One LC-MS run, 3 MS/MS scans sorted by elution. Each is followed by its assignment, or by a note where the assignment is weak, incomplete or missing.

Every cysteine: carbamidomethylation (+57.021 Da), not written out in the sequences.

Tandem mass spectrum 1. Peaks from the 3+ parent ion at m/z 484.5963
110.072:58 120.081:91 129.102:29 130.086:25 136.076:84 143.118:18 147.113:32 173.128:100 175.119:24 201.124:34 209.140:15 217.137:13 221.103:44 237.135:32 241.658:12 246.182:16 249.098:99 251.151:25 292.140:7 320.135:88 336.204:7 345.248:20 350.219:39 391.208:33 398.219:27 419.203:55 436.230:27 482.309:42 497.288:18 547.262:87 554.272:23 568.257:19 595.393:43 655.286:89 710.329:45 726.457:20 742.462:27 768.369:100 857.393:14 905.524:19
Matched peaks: {"147.113": "y1", "246.182": "y2", "345.248": "y3", "173.128": "y3(2+)", "482.309": "y4", "241.658": "y4(2+)", "595.393": "y5", "742.462": "y6", "905.524": "y7", "249.098": "b2", "320.135": "b3", "419.203": "b4", "547.262": "b5", "710.329": "b6", "857.393": "b7", "554.272": "b9(2+)", "129.102": "y1-H2O", "130.086": "y1-NH3", "221.103": "a2", "292.140": "a3", "391.208": "a4", "209.140": "HV-CO internal", "237.135": "HV internal", "251.151": "LH internal", "336.204": "HVV internal", "350.219": "LHV internal", "398.219": "FLH internal", "436.230": "HAVQ internal", "497.288": "FLHV internal", "110.072": "immonium H", "120.081": "immonium F", "136.076": "immonium Y"}
Putative peptide: [-17.0265]-QHAVQYFLHVVK
Conf.: 99%
PTMs: cyclisation to pyroglutamate on the N-terminus; Precursor error: -3.5 ppm; Precursor neutral mass: 1450.767 Da

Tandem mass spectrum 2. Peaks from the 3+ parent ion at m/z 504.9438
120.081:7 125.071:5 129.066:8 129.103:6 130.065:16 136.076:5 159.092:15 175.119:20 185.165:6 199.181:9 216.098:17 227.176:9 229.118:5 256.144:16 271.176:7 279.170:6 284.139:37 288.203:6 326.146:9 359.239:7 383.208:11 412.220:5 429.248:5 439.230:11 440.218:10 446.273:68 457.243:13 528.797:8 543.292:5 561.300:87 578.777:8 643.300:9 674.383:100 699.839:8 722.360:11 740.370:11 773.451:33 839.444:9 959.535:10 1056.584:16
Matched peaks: {"175.119": "y1", "288.203": "y2", "359.239": "y3", "446.273": "y4", "561.300": "y5", "674.383": "y6", "773.451": "y7", "959.535": "y8", "1056.584": "y9", "528.797": "y9(2+)", "129.066": "b2", "457.243": "b5", "740.370": "b7", "839.444": "b8", "271.176": "y2-NH3", "429.248": "y4-NH3", "543.292": "y5-H2O", "326.146": "b4-H2O", "439.230": "b5-H2O", "440.218": "b5-NH3", "722.360": "b7-H2O", "216.098": "TN internal", "229.118": "LD internal", "256.144": "PW-CO internal", "284.139": "PW internal", "383.208": "PWV internal", "159.092": "immonium W"}
Putative peptide: GATNIPWVLDSAIR
Conf.: 99%
PTMs: none; Precursor error: -0.0 ppm; Precursor neutral mass: 1511.810 Da

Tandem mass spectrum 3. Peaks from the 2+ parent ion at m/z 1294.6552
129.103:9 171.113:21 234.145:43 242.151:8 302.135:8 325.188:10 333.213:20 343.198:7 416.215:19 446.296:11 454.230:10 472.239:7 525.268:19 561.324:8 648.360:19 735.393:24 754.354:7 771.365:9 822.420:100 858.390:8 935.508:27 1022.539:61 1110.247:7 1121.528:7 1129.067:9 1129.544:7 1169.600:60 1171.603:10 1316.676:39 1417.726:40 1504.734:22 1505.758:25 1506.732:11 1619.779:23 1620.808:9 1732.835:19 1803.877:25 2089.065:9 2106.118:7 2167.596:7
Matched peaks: {"234.145": "y2", "333.213": "y3", "446.296": "y4", "561.324": "y5", "648.360": "y6", "735.393": "y7", "822.420": "y8", "935.508": "y9", "1022.539": "y10", "1169.600": "y11", "1316.676": "y12", "1417.726": "y13", "1504.734": "y14", "1619.779": "y15", "1171.603": "b12", "129.103": "y1-H2O", "1129.544": "y22-H2O(2+)", "171.113": "AV internal", "242.151": "AVA internal", "302.135": "ATE internal", "343.198": "AVAT internal"}
Putative peptide: LAKAVATEANN[+0.9840]STFFSISSSDLVSK
Conf.: 75%
Lower-ranked matches: LAKAVATEANNSTFFSISSSDLVSK at M+1 (confidence 20%)
The 1 Da shift has two readings: isotope or deamidation.
Precursor neutral mass: 2587.296 Da

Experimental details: The analysed material came from Homo sapiens. Frag. method: HCD.